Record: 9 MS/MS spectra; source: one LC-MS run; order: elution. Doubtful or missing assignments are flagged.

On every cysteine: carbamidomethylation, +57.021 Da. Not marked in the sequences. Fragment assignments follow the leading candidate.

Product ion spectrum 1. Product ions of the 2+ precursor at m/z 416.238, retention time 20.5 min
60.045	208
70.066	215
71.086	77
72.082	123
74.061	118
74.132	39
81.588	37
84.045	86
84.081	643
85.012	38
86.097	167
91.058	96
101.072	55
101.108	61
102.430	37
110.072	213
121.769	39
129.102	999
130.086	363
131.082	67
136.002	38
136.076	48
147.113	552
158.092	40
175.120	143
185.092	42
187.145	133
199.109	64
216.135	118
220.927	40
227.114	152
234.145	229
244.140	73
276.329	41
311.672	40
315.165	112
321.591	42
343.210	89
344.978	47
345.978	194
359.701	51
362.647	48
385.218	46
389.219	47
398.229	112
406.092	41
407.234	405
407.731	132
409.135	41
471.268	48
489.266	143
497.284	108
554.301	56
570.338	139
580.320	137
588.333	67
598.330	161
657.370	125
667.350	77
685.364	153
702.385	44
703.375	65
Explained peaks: y1 +K at 147.113; y2 +S at 234.145; y6 at 703.375; b5 at 598.330; b6 +S at 685.364; y1-H2O at 129.102; y1-NH3 at 130.086; y2-H2O at 216.135; b5-H2O at 580.320; b6-H2O at 667.350; a1 at 101.108; a5 at 570.338; a6 at 657.370; prec-H2O^2+ at 407.234; immonium S at 60.045; immonium P at 70.066; immonium E-H2O at 84.045; immonium K-NH3 at 84.081
Possible identities:
1. KRSPESK (0.60)

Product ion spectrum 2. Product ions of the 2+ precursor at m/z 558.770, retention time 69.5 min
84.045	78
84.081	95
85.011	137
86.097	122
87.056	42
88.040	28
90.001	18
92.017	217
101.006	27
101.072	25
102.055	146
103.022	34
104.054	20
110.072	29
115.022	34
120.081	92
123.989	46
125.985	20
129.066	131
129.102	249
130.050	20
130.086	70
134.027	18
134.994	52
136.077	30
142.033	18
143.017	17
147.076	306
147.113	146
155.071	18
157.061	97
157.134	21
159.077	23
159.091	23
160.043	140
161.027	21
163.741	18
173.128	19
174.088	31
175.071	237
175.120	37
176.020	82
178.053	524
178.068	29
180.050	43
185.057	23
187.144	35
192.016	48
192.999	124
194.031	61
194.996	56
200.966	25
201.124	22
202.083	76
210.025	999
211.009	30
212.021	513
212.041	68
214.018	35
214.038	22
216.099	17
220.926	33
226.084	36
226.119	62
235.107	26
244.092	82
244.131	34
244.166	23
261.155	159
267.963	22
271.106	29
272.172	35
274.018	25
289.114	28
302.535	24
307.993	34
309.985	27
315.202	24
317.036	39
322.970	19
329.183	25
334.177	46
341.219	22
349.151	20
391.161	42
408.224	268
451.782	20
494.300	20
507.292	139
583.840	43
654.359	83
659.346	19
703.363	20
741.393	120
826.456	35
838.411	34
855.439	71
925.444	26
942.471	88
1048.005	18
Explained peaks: y1 +K at 147.113; y2 +N at 261.155; y3 +F at 408.224; y4 +V at 507.292; y5 +F at 654.359; y6 +S at 741.393; y7 +N at 855.439; y8 +S at 942.471; b2 +SS at 175.071; y1-H2O at 129.102; y1-NH3 at 130.086; y2-NH3 at 244.131; y7-NH3 at 838.411; y8-NH3 at 925.444; b2-H2O at 157.061; b3-H2O at 244.092; a2 at 147.076; internal SSN-H2O at 271.106; internal SSN at 289.114; internal SFV at 334.177; internal NSF at 349.151; immonium K-NH3 at 84.081; immonium N at 87.056; immonium F at 120.081
Possible identities:
1. SSSNSFVFNK (0.99)
Modified residues: none; Monoisotopic mass: 1115.5247 Da

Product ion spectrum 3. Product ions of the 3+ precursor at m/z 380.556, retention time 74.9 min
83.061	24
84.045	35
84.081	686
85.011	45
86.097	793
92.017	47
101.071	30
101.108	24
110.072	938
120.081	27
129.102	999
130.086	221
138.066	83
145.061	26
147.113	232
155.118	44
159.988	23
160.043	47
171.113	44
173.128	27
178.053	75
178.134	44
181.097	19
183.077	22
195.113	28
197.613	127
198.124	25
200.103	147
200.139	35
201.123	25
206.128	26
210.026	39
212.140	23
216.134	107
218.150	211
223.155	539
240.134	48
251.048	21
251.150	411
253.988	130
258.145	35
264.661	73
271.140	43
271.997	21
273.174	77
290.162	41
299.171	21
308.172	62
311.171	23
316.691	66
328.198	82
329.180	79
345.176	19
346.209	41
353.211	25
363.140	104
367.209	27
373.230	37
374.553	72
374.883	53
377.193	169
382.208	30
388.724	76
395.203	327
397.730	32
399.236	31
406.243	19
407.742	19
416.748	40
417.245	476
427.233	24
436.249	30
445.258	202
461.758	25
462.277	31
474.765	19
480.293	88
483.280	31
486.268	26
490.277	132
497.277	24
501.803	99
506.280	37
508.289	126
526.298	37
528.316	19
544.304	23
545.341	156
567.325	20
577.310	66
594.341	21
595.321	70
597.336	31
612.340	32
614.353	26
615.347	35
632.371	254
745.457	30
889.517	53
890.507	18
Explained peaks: y1 +K at 147.113; y2 +A at 218.150; y3 +Q at 346.209; y4 +A at 417.245; y5 +K at 545.341; y5^2+ at 273.174; y6 +S at 632.371; y6^2+ at 316.691; y7 +L at 745.457; y7^2+ at 373.230; y8^2+ +S at 416.748; y9 +G at 889.517; y9^2+ at 445.258; y10^2+ +I at 501.803; b2 +HI at 251.150; b3 +G at 308.172; b4 +S at 395.203; b5 +L at 508.289; b6 +S at 595.321; b8^2+ +KA at 397.730; b9^2+ +Q at 461.758; b10^2+ +A at 497.277; y1-H2O at 129.102; y1-NH3 at 130.086; y2-H2O at 200.139; y2-NH3 at 201.123; y3-H2O at 328.198; y3-NH3 at 329.180; y4-H2O at 399.236; y5-NH3 at 528.316; y5-NH3^2+ at 264.661; y6-NH3 at 615.347; y8-H2O^2+ at 407.742; y9-H2O^2+ at 436.249; b3-H2O at 290.162; b4-H2O at 377.193; b5-H2O at 490.277; b6-H2O at 577.310; b8-H2O^2+ at 388.724; a2 at 223.155; a4 at 367.209; a5 at 480.293; a6 at 567.325; prec-H2O^3+ at 374.553; prec-NH3^3+ at 374.883; internal GS at 145.061; internal IG at 171.113; internal SK-H2O at 198.124; internal AQ at 200.103; internal SK at 216.134; internal IGS-H2O at 240.134; internal IGS at 258.145; internal AQA at 271.140; internal GSLS at 345.176; immonium Q-NH3 at 84.045; immonium K-NH3 at 84.081; immonium L/I at 86.097; immonium Q at 101.071; immonium K at 101.108; immonium H at 110.072
Possible identities:
1. HIGSLSKAQAK (0.99)
Modified residues: none; Monoisotopic mass: 1138.6459 Da

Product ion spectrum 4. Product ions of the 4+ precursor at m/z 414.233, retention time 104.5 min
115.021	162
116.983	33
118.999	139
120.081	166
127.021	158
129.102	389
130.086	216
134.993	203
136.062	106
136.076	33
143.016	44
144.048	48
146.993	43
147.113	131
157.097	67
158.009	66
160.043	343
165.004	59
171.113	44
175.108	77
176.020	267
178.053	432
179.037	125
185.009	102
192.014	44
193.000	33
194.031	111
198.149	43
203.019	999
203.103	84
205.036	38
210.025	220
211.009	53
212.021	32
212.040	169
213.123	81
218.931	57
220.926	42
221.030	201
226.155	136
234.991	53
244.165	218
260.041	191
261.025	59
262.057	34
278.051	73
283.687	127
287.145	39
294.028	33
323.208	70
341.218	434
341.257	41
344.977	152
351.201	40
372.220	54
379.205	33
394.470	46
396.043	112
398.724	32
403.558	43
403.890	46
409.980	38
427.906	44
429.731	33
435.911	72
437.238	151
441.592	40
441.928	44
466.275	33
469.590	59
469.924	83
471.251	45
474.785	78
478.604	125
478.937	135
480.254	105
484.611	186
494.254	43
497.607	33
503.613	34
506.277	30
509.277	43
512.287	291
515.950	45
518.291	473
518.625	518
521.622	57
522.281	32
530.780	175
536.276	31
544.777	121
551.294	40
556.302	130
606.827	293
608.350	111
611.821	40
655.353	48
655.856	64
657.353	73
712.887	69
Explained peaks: y1 +K at 147.113; y2 +P at 244.165; y3 +P at 341.218; y3^2+ at 171.113; y5^2+ +PK at 283.687; y8^2+ +PRE at 474.785; y11^3+ +RFA at 441.592; y12^3+ +E at 484.611; y13^3+ +T at 518.291; b2 +TT at 203.103; b8^2+ at 480.254; b9^2+ +E at 544.777; b11^2+ +PK at 657.353; y1-H2O at 129.102; y1-NH3 at 130.086; y2-H2O at 226.155; y3-H2O at 323.208; y8-NH3^2+ at 466.275; b8-H2O^2+ at 471.251; a2 at 175.108; prec-NH3^4+ at 409.980; internal PREPK at 608.350; immonium F at 120.081; y11^3+ 13C at 441.928; y13^3+ 13C at 518.625
Possible identities:
1. TTERFAPREPKPPK (0.99)
Modified residues: none; Monoisotopic mass: 1652.8998 Da

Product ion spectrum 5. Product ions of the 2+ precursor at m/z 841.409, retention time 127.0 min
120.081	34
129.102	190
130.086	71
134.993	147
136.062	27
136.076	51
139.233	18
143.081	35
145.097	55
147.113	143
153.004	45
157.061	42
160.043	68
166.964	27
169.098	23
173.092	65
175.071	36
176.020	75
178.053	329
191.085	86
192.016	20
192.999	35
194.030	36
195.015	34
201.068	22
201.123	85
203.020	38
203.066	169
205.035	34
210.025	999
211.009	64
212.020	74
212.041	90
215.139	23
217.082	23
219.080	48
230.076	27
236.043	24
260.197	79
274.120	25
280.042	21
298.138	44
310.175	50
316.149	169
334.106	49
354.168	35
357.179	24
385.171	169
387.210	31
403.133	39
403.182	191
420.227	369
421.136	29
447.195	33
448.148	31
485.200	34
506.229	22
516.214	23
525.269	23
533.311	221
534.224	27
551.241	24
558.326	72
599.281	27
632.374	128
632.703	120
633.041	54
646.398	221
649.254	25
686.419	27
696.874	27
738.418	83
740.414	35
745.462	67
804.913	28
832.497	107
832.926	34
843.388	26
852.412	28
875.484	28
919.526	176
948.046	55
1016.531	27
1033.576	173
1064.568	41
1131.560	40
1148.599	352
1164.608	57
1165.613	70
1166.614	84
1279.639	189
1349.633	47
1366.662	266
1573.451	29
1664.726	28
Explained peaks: y1 +K at 147.113; y2 +L at 260.197; y3 +C at 420.227; y4 +L at 533.311; y5 +L at 646.398; y6 +V at 745.462; y7 +S at 832.497; y8 +S at 919.526; y9 +N at 1033.576; y10 +D at 1148.599; y11 +M at 1279.639; y12 +S at 1366.662; b2 +SD at 203.066; b3 +I at 316.149; b4 +S at 403.182; b5 +M at 534.224; b6 +D at 649.254; y1-H2O at 129.102; y1-NH3 at 130.086; y10-NH3 at 1131.560; y12-NH3 at 1349.633; b3-H2O at 298.138; b4-H2O at 385.171; b5-H2O at 516.214; a2 at 175.071; a5 at 506.229; internal SM-CO at 191.085; internal SM-H2O at 201.068; internal IS at 201.123; internal SM at 219.080; internal DN at 230.076; internal LC at 274.120; internal SMD at 334.106; internal SMDN at 448.148
Possible identities:
1. SDISMDNSSVLLCLK (0.99)
Modified residues: only the fixed ones; Monoisotopic mass: 1680.8063 Da

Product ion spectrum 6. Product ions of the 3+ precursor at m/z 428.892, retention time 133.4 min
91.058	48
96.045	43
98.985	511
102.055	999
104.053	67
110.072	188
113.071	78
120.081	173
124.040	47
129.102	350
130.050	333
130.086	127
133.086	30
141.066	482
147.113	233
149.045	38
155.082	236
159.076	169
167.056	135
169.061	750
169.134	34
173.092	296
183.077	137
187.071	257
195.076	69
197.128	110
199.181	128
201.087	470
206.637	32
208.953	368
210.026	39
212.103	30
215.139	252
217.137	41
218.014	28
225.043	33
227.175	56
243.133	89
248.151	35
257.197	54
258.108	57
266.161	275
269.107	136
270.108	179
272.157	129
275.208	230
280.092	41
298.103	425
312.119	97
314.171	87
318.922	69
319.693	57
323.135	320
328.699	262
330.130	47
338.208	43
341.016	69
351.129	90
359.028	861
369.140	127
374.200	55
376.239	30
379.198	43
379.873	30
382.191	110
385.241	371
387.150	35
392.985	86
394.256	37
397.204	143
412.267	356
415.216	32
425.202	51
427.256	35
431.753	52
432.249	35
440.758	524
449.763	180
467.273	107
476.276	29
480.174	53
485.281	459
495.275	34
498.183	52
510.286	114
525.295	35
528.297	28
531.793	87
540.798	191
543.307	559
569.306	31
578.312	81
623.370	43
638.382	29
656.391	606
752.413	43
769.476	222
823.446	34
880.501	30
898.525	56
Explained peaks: y1 +K at 147.113; y2 +K at 275.208; y3 +H at 412.267; y3^2+ at 206.637; y4 +M at 543.307; y4^2+ at 272.157; y5 +L at 656.391; y5^2+ at 328.699; y6 +I at 769.476; y6^2+ at 385.241; y7 +E at 898.525; y7^2+ at 449.763; y8^2+ +A at 485.281; y10^2+ +GE at 578.312; b2 +EG at 187.071; b4 +EA at 387.150; y1-H2O at 129.102; y1-NH3 at 130.086; y2-H2O at 257.197; y3-H2O at 394.256; y4-H2O at 525.295; y7-H2O at 880.501; y7-H2O^2+ at 440.758; y8-H2O^2+ at 476.276; y9-H2O^2+ at 540.798; y10-H2O^2+ at 569.306; b2-H2O at 169.061; b3-H2O at 298.103; b4-H2O at 369.140; b5-H2O at 498.183; a1 at 102.055; a2 at 159.076; internal EA-CO at 173.092; internal EA-H2O at 183.077; internal IL-CO at 199.181; internal EA at 201.087; internal EI-CO at 215.139; internal IL at 227.175; internal EI at 243.133; internal GEA at 258.108; internal HK at 266.161; internal MH at 269.107; internal EAE-H2O at 312.119; internal AEI at 314.171; internal EAE at 330.130; internal LMH at 382.191; internal MHK at 397.204; internal AEIL at 427.256; internal ILMH at 495.275; internal LMHK at 510.286; immonium M at 104.053; immonium H at 110.072
Possible identities:
1. EGEAEILMHKK (0.99)
Modified residues: none; Monoisotopic mass: 1283.6544 Da

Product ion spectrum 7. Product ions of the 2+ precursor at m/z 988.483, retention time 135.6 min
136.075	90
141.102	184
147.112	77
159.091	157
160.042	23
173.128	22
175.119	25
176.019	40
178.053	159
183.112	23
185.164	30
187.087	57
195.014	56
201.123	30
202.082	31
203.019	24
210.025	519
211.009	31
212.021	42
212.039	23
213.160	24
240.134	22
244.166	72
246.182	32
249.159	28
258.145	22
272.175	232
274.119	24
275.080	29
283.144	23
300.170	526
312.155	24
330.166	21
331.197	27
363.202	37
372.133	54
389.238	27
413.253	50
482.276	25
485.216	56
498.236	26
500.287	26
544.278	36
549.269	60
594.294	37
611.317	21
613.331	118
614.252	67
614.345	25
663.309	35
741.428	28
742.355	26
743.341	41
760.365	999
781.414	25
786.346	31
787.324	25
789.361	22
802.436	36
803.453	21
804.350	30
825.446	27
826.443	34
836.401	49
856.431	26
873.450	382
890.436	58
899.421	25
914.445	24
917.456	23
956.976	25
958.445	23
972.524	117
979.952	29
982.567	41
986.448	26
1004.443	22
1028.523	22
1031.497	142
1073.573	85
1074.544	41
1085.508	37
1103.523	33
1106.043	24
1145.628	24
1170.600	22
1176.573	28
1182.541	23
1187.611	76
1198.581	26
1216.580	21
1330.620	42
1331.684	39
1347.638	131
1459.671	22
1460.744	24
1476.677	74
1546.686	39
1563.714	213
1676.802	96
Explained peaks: y1 +K at 147.112; y3 +LE at 389.238; y4 +C at 549.269; y5 +N at 663.309; y6 +P at 760.365; y7 +L at 873.450; y8 +V at 972.524; y9 +T at 1073.573; y10 +N at 1187.611; y11 +C at 1347.638; y12 +E at 1476.677; y13 +S at 1563.714; y14 +L at 1676.802; b2 +LW at 300.170; b3 +L at 413.253; b4 +S at 500.287; b6 +EC at 789.361; b8 +NT at 1004.443; b9 +V at 1103.523; y2-H2O at 258.145; y6-H2O at 742.355; y6-NH3 at 743.341; y7-NH3 at 856.431; y10-NH3 at 1170.600; y11-NH3 at 1330.620; y12-NH3 at 1459.671; y13-NH3 at 1546.686; b4-H2O at 482.276; b5-H2O at 611.317; b8-H2O at 986.448; b9-H2O at 1085.508; b10-H2O at 1198.581; a2 at 272.175; internal LS-CO at 173.128; internal LS-H2O at 183.112; internal VL-CO at 185.164; internal LS at 201.123; internal VL at 213.160; internal CN at 275.080; internal LSE-H2O at 312.155; internal LSE at 330.166; internal PNC at 372.133; internal LPNC at 485.216; immonium W at 159.091
Possible identities:
1. LWLSECNTVLPNCLEK (0.99)
Modified residues: only the fixed ones; Monoisotopic mass: 1974.9543 Da

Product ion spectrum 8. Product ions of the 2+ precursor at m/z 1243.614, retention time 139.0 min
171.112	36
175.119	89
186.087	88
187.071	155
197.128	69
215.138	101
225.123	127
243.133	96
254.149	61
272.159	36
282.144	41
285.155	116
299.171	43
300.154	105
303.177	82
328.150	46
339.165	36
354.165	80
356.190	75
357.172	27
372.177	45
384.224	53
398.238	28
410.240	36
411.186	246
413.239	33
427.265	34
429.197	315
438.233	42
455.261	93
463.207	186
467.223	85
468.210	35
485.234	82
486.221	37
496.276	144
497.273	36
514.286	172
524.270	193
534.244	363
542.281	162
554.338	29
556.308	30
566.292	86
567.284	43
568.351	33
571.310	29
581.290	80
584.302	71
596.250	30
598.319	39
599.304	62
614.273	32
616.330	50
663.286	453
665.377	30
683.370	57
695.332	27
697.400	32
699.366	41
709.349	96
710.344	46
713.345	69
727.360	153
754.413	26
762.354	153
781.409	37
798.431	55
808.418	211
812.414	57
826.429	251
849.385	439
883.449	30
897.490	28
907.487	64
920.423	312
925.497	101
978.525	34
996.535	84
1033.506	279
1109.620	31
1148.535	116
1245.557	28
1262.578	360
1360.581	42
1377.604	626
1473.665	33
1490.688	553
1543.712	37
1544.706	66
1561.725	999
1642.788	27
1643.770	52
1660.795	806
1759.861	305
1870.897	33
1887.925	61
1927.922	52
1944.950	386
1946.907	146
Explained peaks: y1 +R at 175.119; y2 +Q at 303.177; y3 +C at 463.207; y4 +A at 534.244; y5 +E at 663.286; y6 +V at 762.354; y7 +S at 849.385; y8 +A at 920.423; y9 +L at 1033.506; y10 +D at 1148.535; y11 +N at 1262.578; y12 +D at 1377.604; y13 +L at 1490.688; y14 +A at 1561.725; y15 +V at 1660.795; y16 +V at 1759.861; y17 +Q at 1887.925; y18 +G at 1944.950; b2 +EI at 243.133; b3 +E at 372.177; b4 +G at 429.197; b5 +I at 542.281; b6 +G at 599.304; b7 +Q at 727.360; b8 +V at 826.429; b9 +V at 925.497; b10 +A at 996.535; b11 +L at 1109.620; y11-NH3 at 1245.557; y12-NH3 at 1360.581; y13-NH3 at 1473.665; y14-H2O at 1543.712; y14-NH3 at 1544.706; y15-H2O at 1642.788; y15-NH3 at 1643.770; y17-NH3 at 1870.897; y18-NH3 at 1927.922; b2-H2O at 225.123; b3-H2O at 354.165; b4-H2O at 411.186; b5-H2O at 524.270; b6-H2O at 581.290; b7-H2O at 709.349; b8-H2O at 808.418; b9-H2O at 907.487; b10-H2O at 978.525; a2 at 215.138; a5 at 514.286; a6 at 571.310; a7 at 699.366; a8 at 798.431; internal GI at 171.112; internal GQ at 186.087; internal EG at 187.071; internal LAS-H2O at 254.149; internal LAS at 272.159; internal IEG-H2O at 282.144; internal GQV at 285.155; internal IGQ at 299.171; internal IEG at 300.154; internal GIGQ at 356.190; internal GQVV at 384.224; internal IGQV at 398.238; internal IEGI at 413.239
Possible identities:
1. EIEGIGQVVALDNDLASVEACQR (0.99)
Modified residues: only the fixed ones; Monoisotopic mass: 2485.2119 Da

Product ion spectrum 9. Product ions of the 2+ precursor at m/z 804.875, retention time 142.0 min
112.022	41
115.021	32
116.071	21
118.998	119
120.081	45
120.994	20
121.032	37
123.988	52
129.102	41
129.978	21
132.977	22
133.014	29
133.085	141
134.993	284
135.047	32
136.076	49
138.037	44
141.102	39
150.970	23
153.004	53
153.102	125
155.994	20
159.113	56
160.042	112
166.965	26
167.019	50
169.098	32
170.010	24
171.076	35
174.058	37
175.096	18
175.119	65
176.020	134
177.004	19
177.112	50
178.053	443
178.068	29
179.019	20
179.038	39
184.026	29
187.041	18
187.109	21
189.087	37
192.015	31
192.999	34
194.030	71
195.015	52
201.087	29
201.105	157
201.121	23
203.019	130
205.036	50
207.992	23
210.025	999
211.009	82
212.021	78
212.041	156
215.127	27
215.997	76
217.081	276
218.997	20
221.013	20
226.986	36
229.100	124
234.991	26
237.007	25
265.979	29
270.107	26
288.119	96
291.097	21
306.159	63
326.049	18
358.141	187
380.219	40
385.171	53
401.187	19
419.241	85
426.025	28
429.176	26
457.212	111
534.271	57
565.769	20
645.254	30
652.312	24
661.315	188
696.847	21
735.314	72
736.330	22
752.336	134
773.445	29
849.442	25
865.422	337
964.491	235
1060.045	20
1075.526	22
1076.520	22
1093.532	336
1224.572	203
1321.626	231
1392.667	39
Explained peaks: y1 +R at 175.119; y5 at 752.336; y6 +I at 865.422; y7 +V at 964.491; y8 +E at 1093.532; y9 +M at 1224.572; y10 +P at 1321.626; y10^2+ at 661.315; y11 +A at 1392.667; b2 +TD at 217.081; b3 +A at 288.119; b4 +P at 385.171; b6 +ME at 645.254; y5-NH3 at 735.314; y8-H2O at 1075.526; y10-H2O^2+ at 652.312; b3-H2O at 270.107; a2 at 189.087; internal PME at 358.141; internal PMEV at 457.212
Possible identities:
1. TDAPMEVIW(+15.99)DIM(+15.99)R (0.95)
Modified residues: oxidation on W9 and oxidation on M12; Monoisotopic mass: 1607.7324 Da

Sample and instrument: Proteins were digested with trypsin. Measurements were performed with Q Exactive as the instrument.